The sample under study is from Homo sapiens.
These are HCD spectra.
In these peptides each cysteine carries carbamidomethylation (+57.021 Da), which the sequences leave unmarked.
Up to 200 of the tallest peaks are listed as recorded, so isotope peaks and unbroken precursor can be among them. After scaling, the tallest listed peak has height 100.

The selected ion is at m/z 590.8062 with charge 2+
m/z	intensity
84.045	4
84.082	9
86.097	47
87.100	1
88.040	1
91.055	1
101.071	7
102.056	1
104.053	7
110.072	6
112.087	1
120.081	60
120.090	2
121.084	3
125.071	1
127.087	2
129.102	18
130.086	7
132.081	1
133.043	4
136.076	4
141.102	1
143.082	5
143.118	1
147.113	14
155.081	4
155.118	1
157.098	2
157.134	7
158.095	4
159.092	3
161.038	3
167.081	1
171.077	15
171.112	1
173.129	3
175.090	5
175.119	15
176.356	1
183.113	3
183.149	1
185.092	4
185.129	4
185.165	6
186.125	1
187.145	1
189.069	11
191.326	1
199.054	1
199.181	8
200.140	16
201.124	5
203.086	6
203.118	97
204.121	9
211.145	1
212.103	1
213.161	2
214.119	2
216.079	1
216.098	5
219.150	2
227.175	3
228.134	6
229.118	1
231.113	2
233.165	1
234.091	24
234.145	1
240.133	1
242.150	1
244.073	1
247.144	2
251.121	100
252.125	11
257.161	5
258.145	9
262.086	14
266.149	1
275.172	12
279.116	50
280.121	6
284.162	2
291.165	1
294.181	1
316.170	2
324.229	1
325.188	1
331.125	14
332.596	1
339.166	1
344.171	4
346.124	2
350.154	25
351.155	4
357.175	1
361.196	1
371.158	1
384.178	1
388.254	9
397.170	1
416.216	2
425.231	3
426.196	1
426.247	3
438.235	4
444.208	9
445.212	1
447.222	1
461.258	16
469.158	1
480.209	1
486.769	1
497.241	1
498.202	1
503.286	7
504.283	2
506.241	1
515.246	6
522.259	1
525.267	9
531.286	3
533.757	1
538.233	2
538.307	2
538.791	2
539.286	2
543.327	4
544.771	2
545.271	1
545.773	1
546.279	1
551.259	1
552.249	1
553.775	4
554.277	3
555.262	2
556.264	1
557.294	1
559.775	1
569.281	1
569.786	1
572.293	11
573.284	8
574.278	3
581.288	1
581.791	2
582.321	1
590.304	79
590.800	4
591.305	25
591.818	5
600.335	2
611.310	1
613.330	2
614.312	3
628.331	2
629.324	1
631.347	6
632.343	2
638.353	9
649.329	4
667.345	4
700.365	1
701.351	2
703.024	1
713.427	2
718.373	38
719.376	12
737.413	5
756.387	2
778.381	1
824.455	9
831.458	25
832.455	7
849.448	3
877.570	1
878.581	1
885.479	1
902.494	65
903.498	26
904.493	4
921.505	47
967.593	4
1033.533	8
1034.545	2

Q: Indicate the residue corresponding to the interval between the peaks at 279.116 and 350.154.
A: The two peaks differ by 71.038; this matches alanine (A), residue mass 71.037.

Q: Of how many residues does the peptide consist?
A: 10 amino acid residues.

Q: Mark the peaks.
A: 147.113 = y(1) | 275.172 = y(2) | 388.254 = y(3) | 503.286 = y(4) | 631.347 = y(5) | 316.170 = y(5)++ | 718.373 = y(6) | 831.458 = y(7) | 902.494 = y(8) | 1033.533 = y(9) | 279.116 = b(2) | 350.154 = b(3) | 129.102 = y(1)-H2O | 130.086 = y(1)-NH3 | 257.161 = y(2)-H2O | 258.145 = y(2)-NH3 | 613.330 = y(5)-H2O | 614.312 = y(5)-NH3 | 700.365 = y(6)-H2O | 701.351 = y(6)-NH3 | 251.121 = a(2) | 157.134 = internal-AL-CO | 173.129 = internal-LS-CO | 175.090 = internal-MA-CO | 183.113 = internal-LS-H2O | 185.129 = internal-AL | 201.124 = internal-LS | 203.086 = internal-MA | 216.098 = internal-SQ | 229.118 = internal-DI | 242.150 = internal-IQ | 331.125 = internal-SQD | 357.175 = internal-QDI | 444.208 = internal-LSQD | 84.045 = imm Q-NH3 | 84.082 = imm K-NH3 | 86.097 = imm L/I | 88.040 = imm D | 101.071 = imm Q | 104.053 = imm M | 120.081 = imm F | 87.100 = imm L/I iso1 | 121.084 = imm F iso1 | 252.125 = a(2) iso1 | 280.121 = b(2) iso1 | 351.155 = b(3) iso1 | 445.212 = internal-LSQD iso1 | 719.376 = y(6) iso1 | 832.455 = y(7) iso1 | 903.498 = y(8) iso1 | 1034.545 = y(9) iso1

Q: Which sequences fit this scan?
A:
1. FMALSQDIQK	99%

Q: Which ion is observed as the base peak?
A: The ion observed at m/z 251.121 is a(2). It represents the first 2 residues (FM), charge 1+, minus CO.